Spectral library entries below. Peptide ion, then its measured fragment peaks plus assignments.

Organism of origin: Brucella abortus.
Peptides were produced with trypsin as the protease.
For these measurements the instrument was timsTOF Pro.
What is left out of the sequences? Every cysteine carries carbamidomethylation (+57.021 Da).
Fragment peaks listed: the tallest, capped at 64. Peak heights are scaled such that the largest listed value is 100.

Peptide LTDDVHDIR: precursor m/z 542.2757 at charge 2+
209.091 ... 8
231.063 ... 7 "int(DD)"
270.649 ... 7 "y4^2"
273.188 ... 6
288.201 ... 46 "y2"
289.195 ... 11
290.209 ... 6
312.155 ... 7 "b3-H2O"
320.177 ... 9 "y5^2"
332.112 ... 13
333.106 ... 7
338.134 ... 9
348.166 ... 6
348.193 ... 5
368.193 ... 10
369.181 ... 7 "y6-NH3^2"
381.235 ... 7
384.212 ... 5
386.208 ... 5 "y3-NH3"
403.186 ... 5
403.232 ... 25 "y3"
434.226 ... 8
435.212 ... 21 "y7^2"
442.281 ... 5
445.193 ... 45 "b4"
445.798 ... 30
460.831 ... 13
476.722 ... 6 "y8-H2O^2"
477.764 ... 5
490.732 ... 6
500.771 ... 9
501.273 ... 15
502.747 ... 6
503.731 ... 7
516.265 ... 8
519.245 ... 7
526.252 ... 7 "b5-H2O"
533.273 ... 15 "parent-H2O^2"
533.709 ... 5
534.222 ... 6
535.232 ... 9
540.287 ... 67 "y4"
544.303 ... 8
550.270 ... 7
622.330 ... 9 "y5-NH3"
639.353 ... 49 "y5"
665.248 ... 6
683.276 ... 5
689.287 ... 5
708.430 ... 5
754.364 ... 5
754.388 ... 46 "y6"
796.347 ... 19 "b7"
849.516 ... 5
852.413 ... 5
869.410 ... 100 "y7"
870.389 ... 9
871.436 ... 6
881.375 ... 6
970.461 ... 99 "y8"
973.453 ... 6
980.437 ... 19
1083.541 ... 91 "parent"
1083.606 ... 14
Match probability: 99%

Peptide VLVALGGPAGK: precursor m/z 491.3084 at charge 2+
225.160 ... 5
244.130 ... 4
267.202 ... 9
284.200 ... 5
312.228 ... 12 "b3"
325.189 ... 5 "int(LGGP)"
328.206 ... 5
340.167 ... 1
343.170 ... 4
352.259 ... 11
366.178 ... 3
372.226 ... 11 "y4"
380.234 ... 3
383.198 ... 7
383.268 ... 8 "b4"
391.172 ... 6
408.219 ... 3
409.208 ... 5
413.811 ... 5
415.821 ... 4
425.264 ... 3
429.239 ... 11
430.254 ... 7
436.740 ... 6
452.750 ... 6
461.236 ... 3
468.252 ... 5
471.251 ... 4
486.267 ... 78 "y6"
496.253 ... 3
508.312 ... 5
564.314 ... 4
565.315 ... 17
581.353 ... 4
588.296 ... 3
595.357 ... 5
599.352 ... 75 "y7"
599.379 ... 5
603.227 ... 3
608.290 ... 5
609.341 ... 5
635.361 ... 4
649.368 ... 3
652.382 ... 3
657.411 ... 3
669.328 ... 4
670.391 ... 98 "y8"
670.775 ... 2
671.436 ... 2
673.390 ... 4
708.384 ... 3
714.496 ... 2
743.406 ... 8
751.432 ... 9
759.397 ... 7
763.359 ... 3
769.334 ... 4
769.422 ... 4
769.456 ... 100 "y9"
775.390 ... 3
783.480 ... 2
809.413 ... 5
838.438 ... 5
882.544 ... 20 "y10"
Match probability: 99%

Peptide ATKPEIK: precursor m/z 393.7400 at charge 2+
225.122 ... 7
227.102 ... 17 "int(PE)"
240.136 ... 4
260.196 ... 17 "y2"
260.235 ... 4
263.176 ... 5
266.154 ... 2
284.184 ... 5
286.895 ... 3
298.139 ... 3
299.056 ... 6
299.185 ... 6 "y5-NH3^2"
309.191 ... 4
313.191 ... 4
320.157 ... 6
328.206 ... 4
337.182 ... 4
337.197 ... 4
340.185 ... 36 "int(PEI)"
342.194 ... 4
347.962 ... 3
353.219 ... 3
355.198 ... 3 "int(KPE)"
371.225 ... 5 "y3-H2O"
378.260 ... 4
380.226 ... 7 "b4-H2O"
386.201 ... 4
389.234 ... 5 "y3"
389.248 ... 3
396.271 ... 4
400.231 ... 2
422.275 ... 5
433.236 ... 3
438.228 ... 2
442.278 ... 2
449.225 ... 6
450.270 ... 2
468.272 ... 3
468.290 ... 9 "y4-H2O"
469.273 ... 4 "y4-NH3"
486.291 ... 100 "y4"
487.309 ... 7
494.258 ... 3
496.281 ... 4
499.295 ... 5
509.266 ... 4 "b5-H2O"
511.294 ... 1
541.342 ... 2
544.316 ... 3
569.328 ... 8
596.382 ... 6 "y5-H2O"
598.367 ... 3
612.370 ... 2
614.388 ... 24 "y5"
623.360 ... 3
715.442 ... 8 "y6"
722.714 ... 2
725.424 ... 4
Match probability: 99%